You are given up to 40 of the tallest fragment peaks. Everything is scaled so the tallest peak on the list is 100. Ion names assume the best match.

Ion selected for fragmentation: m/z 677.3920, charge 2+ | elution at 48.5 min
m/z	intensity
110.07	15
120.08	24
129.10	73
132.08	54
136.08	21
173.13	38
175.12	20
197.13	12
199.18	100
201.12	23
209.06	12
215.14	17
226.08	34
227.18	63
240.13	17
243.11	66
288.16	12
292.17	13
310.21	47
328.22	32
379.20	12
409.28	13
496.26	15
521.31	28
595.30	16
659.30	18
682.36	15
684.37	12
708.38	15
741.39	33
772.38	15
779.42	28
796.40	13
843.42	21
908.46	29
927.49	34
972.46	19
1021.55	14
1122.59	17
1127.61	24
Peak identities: y4 = 521.31, y6 = 741.39, y8 = 927.49, y10 = 1127.61, b2 = 227.18, b3 = 328.22, b3-H2O = 310.21, b4-H2O = 409.28, a2 = 199.18, internal TVS = 288.16, internal GYKF = 496.26, imm. F = 120.08, imm. Y = 136.08
Putative peptide: IITVSVGYKFNL 99%
Modified residues: none
Elemental formula: C65H104N14O17
Matched intensity: 41%
Cleavages seen: 5 of 11
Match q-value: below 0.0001
Order taken from the database: S5-V6, G7-Y8, K9-L12

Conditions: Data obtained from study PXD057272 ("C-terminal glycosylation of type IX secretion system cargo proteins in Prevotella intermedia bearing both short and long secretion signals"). Origin (species): Prevotella intermedia ATCC 25611 = DSM 20706. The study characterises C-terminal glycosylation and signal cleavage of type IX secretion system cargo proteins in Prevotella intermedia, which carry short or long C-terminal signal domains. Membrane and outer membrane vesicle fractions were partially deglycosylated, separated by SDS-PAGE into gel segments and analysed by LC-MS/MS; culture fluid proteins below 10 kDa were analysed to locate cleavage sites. Experimental condition: strain: ATCC 25611; medium: brain-heart infusion and tryptic soy broth with hemin, vitamin K and cysteine; time: 24 h growth. Proteins were subjected to digestion with trypsin. The measurements were made on Orbitrap Fusion Lumos.